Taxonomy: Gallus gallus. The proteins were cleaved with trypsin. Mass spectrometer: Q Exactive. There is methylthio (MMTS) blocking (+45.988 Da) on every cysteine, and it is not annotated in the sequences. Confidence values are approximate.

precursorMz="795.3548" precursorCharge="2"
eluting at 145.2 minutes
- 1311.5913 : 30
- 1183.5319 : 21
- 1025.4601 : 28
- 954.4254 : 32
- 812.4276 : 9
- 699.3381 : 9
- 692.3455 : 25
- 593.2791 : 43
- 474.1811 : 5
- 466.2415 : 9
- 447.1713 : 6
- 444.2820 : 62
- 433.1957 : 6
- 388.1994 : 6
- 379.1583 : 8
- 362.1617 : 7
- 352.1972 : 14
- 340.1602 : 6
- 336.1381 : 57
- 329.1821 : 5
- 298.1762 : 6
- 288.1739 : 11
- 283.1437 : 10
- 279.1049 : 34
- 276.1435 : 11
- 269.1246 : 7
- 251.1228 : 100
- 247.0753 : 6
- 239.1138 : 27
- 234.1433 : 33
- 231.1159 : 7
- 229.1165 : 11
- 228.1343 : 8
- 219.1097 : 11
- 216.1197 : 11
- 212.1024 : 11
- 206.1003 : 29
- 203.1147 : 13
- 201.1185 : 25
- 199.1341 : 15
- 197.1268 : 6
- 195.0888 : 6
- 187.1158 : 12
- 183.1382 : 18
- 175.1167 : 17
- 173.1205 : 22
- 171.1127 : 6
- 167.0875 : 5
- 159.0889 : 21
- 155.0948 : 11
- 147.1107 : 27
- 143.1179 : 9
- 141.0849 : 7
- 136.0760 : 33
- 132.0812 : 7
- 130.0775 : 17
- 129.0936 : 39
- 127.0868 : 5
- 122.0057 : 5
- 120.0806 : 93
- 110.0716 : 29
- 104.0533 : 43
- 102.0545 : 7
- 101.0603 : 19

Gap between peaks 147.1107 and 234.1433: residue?
The difference is 87.0326, which corresponds to serine (S), residue mass 87.0320.

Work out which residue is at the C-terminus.
K = lysine.

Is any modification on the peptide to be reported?
No, there is none to report.

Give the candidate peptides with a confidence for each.
MFGAGTACIVCPISK (prob. 0.99)

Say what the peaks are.
104.0533 Imm-M
120.0806 Imm-F
147.1107 y1
234.1433 y2
251.1228 a2
298.1762 int. PIS
336.1381 b3
433.1957 int. ACIV
444.2820 y4
447.1713 int. CPIS
593.2791 y5
692.3455 y6
954.4254 y8
1025.4601 y9
1183.5319 y11
1311.5913 y13

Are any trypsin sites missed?
No missed cleavages.

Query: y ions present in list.
y1, y2, y4, y5, y6, y8, y9, y11 and y13.

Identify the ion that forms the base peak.
m/z 251.1228 = a2; the first 2 residues (MF), charge 1+, minus CO.